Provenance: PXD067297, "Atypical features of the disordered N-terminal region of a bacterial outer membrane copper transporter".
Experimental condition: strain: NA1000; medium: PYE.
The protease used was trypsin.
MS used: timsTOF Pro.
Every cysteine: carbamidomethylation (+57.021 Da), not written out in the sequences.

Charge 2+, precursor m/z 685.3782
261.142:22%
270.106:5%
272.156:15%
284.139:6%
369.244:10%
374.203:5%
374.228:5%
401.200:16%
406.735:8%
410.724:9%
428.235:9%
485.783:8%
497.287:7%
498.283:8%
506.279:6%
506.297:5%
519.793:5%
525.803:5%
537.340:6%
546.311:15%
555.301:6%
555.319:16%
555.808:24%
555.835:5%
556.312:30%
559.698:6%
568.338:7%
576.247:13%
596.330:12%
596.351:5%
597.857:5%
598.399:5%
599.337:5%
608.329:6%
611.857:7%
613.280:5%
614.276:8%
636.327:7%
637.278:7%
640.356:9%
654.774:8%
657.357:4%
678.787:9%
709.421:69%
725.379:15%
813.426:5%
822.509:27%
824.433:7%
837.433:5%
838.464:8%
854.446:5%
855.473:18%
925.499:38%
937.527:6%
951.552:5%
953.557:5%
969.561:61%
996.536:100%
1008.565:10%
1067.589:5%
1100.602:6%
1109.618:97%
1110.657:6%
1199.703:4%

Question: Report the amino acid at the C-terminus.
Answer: Glutamate, written E.

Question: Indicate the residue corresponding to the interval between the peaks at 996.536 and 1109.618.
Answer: They sit 113.082 apart, and that matches leucine or isoleucine (L/I) (residue mass 113.084).

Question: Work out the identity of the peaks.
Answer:
* 261.14 = y2
* 272.16 = b3
* 374.23 = y3
* 401.20 = b4
* 498.28 = y5-H2O
* 546.31 = b11-H2O++
* 555.32 = b11++
* 599.34 = y11++
* 611.86 = b12++
* 613.28 = b6
* 837.43 = b8-NH3
* 854.45 = b8
* 855.47 = y8-NH3
* 925.50 = b9
* 951.55 = y9-H2O
* 969.56 = y9
* 996.54 = b10
* 1109.62 = b11

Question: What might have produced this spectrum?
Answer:
#1 TAVEPDKIAALIE (very high)

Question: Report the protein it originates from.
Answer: Chaperone protein dnaK (CCNA_01543, A0A0H3C6X4), residues 300 to 312.

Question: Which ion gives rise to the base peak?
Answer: m/z 996.536: b10, the first 10 residues (TAVEPDKIAA), charge 1+.